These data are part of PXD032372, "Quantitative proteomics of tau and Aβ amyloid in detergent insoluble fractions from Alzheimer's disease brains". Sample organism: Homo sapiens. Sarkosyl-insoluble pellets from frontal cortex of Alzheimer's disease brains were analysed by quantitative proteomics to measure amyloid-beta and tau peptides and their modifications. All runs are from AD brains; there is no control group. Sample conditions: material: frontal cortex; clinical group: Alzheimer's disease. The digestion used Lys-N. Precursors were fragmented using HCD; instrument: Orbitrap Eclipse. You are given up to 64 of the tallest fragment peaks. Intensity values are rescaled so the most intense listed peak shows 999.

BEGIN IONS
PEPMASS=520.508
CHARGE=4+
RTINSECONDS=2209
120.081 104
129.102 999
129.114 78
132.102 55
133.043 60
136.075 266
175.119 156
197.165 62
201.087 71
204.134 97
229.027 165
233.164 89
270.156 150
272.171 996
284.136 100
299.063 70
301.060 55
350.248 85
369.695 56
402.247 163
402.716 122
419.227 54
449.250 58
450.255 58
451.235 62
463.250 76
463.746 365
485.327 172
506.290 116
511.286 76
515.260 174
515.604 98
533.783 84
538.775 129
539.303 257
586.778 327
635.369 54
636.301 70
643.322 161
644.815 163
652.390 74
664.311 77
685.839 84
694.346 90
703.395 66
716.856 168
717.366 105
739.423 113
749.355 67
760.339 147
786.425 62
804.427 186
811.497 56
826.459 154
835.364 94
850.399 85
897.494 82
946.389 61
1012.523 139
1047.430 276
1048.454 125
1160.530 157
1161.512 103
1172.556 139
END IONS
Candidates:
* KRGQTC(cam)VVHYTGMLEDGK 0.90
Modifications: carbamidomethylation on C6; Monoisotopic mass: 2078.0037 Da; Share of listed intensity explained: 21%; Bonds covered: 5 of 17; Protein match: Peptidyl-prolyl cis-trans isomerase FKBP1A (FKBP1A, P62942); Protein positions: 18-35; Neutral mass: 2078.003 Da
Fragment annotation:
| m/z | ion |
|---|---|
| 129.102 | y1-H2O |
| 129.114 | imm(R) |
| 133.043 | imm(C(cam)) |
| 136.075 | imm(Y) |
| 204.134 | y2 |
| 533.783 | b9²⁺ |
| 685.839 | b12-NH3²⁺ |
| 694.346 | b12²⁺ |
| 749.355 | y7 |
| 850.399 | y8 |